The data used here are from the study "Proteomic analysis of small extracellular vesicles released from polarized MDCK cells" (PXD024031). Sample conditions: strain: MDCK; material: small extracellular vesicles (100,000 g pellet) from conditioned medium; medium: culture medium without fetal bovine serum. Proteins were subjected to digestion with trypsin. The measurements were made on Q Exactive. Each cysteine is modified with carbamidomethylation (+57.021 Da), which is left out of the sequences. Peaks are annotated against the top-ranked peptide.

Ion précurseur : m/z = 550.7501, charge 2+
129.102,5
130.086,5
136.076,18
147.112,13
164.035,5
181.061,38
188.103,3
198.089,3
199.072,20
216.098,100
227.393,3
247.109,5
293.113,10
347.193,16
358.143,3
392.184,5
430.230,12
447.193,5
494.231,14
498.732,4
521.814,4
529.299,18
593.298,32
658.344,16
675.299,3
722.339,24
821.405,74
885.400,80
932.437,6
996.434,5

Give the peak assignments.
147.112 [y1 +K] | 347.193 [y3 +AE] | 494.231 [y4 +M(+15.99)] | 593.298 [y5 +V] | 722.339 [y6 +E] | 885.400 [y7 +Y] | 216.098 [b2 +SQ] | 129.102 [y1-H2O] | 130.086 [y1-NH3] | 430.230 [y4-CH4SO] | 529.299 [y5-CH4SO] | 658.344 [y6-CH4SO] | 821.405 [y7-CH4SO] | 996.434 [y8-NH3] | 198.089 [b2-H2O] | 199.072 [b2-NH3] | 188.103 [a2] | 247.109 [VM(+15.99) internal] | 293.113 [YE internal] | 392.184 [YEV internal] | 447.193 [EVM(+15.99)A internal] | 136.076 [imm(Y)]

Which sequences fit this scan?
SQYEVM(+15.99)AEK - high, 99%

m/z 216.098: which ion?
At m/z 216.098: b2, corresponding to the first 2 residues (SQ), charge 1+.

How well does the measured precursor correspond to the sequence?
Since the calculated m/z is 550.7501, the error works out to +0.1 ppm.